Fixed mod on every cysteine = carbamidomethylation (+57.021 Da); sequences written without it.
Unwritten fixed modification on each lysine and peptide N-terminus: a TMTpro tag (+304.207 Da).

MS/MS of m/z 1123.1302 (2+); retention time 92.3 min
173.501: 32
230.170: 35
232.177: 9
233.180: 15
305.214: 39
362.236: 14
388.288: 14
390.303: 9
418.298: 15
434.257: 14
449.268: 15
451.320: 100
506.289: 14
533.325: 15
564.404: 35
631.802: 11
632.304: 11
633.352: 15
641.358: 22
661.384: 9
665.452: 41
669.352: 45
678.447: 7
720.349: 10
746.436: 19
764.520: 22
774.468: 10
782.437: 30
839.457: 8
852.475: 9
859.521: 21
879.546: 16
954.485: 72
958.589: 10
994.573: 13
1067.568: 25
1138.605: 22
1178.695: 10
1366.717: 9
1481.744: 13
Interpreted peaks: 305.214 tag ion; 362.236 b1; 449.268 b2; 451.320 y1; 506.289 b3; 564.404 y2; 641.358 a4; 665.452 y3; 669.352 b4; 764.520 y4; 782.437 b5; 839.457 b6; 879.546 y5; 954.485 b7; 994.573 y6; 1067.568 b8; 1138.605 b9; 1178.695 y8; 1366.717 b11; 1481.744 b12
Suggested sequence: GSGYLGDIAIDDVTLK (confidence 99%)
PTMs: only the fixed ones
Chemical formula: C88[13C]14H167N19[15N]4O32
Calculated monoisotopic mass: 2244.2499 Da
Precursor error: -1.8 ppm
Matched intensity: 66%
Observed mass: 2244.246 Da

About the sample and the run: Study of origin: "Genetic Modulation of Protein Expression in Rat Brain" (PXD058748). The biological material was derived from Rattus norvegicus. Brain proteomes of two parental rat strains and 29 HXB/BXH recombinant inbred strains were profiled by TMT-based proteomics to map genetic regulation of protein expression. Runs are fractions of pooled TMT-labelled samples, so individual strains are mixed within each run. Conditions of this sample: material: whole brain. The protease used was trypsin. Fragmentation: HCD; instrument: Orbitrap Fusion.